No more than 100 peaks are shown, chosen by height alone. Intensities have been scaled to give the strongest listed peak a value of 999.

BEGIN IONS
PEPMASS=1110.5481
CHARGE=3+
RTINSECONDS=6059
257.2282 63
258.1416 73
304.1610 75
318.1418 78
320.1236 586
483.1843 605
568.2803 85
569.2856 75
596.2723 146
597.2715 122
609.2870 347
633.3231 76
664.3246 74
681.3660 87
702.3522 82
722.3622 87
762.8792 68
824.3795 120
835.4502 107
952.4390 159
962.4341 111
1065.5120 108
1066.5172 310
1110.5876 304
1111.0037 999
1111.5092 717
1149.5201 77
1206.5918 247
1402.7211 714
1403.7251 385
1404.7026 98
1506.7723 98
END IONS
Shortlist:
* [Carbamidomethyl]-FDYILDQLAYTAVDNGAPVNEQLIADFEK, less likely, 35%
Annotation:
258.1416 → y2-H2O
320.1236 → b2
483.1843 → b3
596.2723 → b4
609.2870 → y5
722.3622 → y6
824.3795 → b6
835.4502 → y7
952.4390 → b7
1065.5120 → b8
1206.5918 → y10
1402.7211 → y12
1403.7251 → y12 isotope

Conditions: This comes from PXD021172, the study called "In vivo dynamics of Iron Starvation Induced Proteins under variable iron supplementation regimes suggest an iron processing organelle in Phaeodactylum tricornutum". The biological source of the sample is Phaeodactylum tricornutum. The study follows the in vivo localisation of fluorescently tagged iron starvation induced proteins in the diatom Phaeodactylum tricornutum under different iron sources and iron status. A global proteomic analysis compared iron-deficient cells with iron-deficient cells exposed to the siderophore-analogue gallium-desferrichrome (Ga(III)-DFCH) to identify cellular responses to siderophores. The digestion used trypsin. Spectra were acquired on Q Exactive Plus.